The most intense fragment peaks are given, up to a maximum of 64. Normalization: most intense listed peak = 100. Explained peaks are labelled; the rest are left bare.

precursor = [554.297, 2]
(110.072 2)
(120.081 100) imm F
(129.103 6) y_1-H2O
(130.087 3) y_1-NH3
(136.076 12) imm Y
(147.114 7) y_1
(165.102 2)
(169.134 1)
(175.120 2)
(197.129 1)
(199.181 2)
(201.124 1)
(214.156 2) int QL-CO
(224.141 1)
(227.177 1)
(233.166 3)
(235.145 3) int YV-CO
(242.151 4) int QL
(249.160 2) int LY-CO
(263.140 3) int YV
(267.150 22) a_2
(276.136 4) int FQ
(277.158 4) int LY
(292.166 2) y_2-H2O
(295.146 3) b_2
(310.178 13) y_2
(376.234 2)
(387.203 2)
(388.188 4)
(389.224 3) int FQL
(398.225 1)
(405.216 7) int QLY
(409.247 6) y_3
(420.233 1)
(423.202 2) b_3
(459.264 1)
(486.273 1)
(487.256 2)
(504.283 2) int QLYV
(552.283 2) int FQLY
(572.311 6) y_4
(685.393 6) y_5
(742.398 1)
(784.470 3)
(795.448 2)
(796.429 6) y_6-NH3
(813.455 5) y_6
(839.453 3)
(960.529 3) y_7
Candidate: FFQLYVYK, 95%
Formula: C58H78N10O12
Monoisotopic mass: 1106.5801 Da
Share of listed intensity explained: 85%
Bond coverage: 7 of 7
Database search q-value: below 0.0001
Precursor neutral mass: 1106.579 Da
Order taken from the database: none

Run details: The proteins were cleaved with trypsin. The method of fragmentation was HCD.